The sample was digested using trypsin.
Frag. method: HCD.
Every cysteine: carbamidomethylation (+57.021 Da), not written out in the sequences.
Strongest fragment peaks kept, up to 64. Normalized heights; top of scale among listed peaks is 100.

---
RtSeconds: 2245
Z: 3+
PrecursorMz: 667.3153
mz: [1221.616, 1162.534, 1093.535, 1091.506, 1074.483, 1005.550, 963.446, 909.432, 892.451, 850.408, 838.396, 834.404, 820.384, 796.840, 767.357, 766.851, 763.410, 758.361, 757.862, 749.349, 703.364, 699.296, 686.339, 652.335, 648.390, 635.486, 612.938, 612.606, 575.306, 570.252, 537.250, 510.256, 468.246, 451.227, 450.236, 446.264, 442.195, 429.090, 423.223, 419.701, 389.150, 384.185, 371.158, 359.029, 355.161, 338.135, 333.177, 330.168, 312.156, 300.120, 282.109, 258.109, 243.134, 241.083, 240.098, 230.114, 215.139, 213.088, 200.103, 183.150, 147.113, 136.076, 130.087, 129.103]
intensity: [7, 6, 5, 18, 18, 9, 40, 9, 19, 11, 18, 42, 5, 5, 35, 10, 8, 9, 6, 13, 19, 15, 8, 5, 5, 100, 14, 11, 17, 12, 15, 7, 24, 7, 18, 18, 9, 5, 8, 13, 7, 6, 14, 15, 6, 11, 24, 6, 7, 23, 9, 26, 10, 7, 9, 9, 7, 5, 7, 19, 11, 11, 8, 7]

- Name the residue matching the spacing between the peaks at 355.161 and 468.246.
  The gap equals 113.085 and corresponds to leucine or isoleucine (L/I), which has a residue mass of 113.084.

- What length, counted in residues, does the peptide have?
  Number of residues: 18.

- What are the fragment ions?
  147.113 = y1 | 333.177 = y3 | 446.264 = y4 | 575.306 = y5 | 703.364 = y6 | 834.404 = y7 | 963.446 = y8 | 1091.506 = y9 | 1162.534 = y10 | 766.851 = y14^2 | 258.109 = b2 | 355.161 = b3 | 468.246 = b4 | 652.335 = b6 | 767.357 = b7 | 838.396 = b8 | 909.432 = b9 | 129.103 = y1-H2O | 130.087 = y1-NH3 | 686.339 = y6-NH3 | 1074.483 = y9-NH3 | 537.250 = y9-H2O^2 | 240.098 = b2-H2O | 241.083 = b2-NH3 | 338.135 = b3-NH3 | 450.236 = b4-H2O | 749.349 = b7-H2O | 820.384 = b8-H2O | 230.114 = a2 | 200.103 = internal AQ | 215.139 = internal EL-CO | 243.134 = internal EL | 282.109 = internal PSD-H2O | 300.120 = internal PSD | 371.158 = internal PSDA | 389.150 = internal QEM | 442.195 = internal PSDAA | 510.256 = internal PIPSD | 570.252 = internal PSDAAQ

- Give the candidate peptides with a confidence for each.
  1. QEPIPSDAAQEMQELGEK [secure, 99%]

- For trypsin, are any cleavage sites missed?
  Count: 0.

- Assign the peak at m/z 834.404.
  The peak at m/z 834.404 belongs to y7, i.e. the last 7 residues (MQELGEK), charge 1+.

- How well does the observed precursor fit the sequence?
  Against the calculated m/z of 667.3141, the error is +1.8 ppm.